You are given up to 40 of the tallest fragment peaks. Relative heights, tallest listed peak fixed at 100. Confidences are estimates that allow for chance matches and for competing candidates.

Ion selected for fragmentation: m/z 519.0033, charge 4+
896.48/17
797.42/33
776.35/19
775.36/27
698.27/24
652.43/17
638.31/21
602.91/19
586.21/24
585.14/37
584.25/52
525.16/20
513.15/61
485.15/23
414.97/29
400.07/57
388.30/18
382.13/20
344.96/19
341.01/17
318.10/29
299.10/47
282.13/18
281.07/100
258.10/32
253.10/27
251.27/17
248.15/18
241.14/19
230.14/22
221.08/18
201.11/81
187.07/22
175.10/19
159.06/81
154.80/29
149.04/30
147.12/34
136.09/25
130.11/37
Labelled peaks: 159.06 = imm(W), 513.15 = b4, 400.07 = b3, 584.25 = b5, 147.12 = y1, 775.36 = y6, 253.10 = b2, 136.09 = imm(Y), 485.15 = a4, 230.14 = y2-H2O, 638.31 = y5, 382.13 = b3-H2O, 525.16 = y4, 602.91 = y10(2+), 248.15 = y2, 388.30 = y6(2+), 652.43 = y11(2+)
Ranking:
- HDM[Oxidation]LAWVNDSLHLNYTK [near certain]
PTMs: oxidation on M3 | Molecular formula: C92H137N25O28S | Monoisotopic mass: 2071.9786 Da | Intensity explained: 43% | From protein: Microtubule-associated protein RP/EB family member 3 (Mapre3, Q6PER3) | Stretches of unproven order: H1-D2, N8-L11, N14-Y15

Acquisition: This sample is of Mus musculus origin. Recorded for this sample: material: spinal cord lysate; extract: SDS-PAGE gel slice, in-gel trypsin digest. The data come from Orbitrap Fusion Lumos. Expect fragment mass errors of up to 0.5 m/z.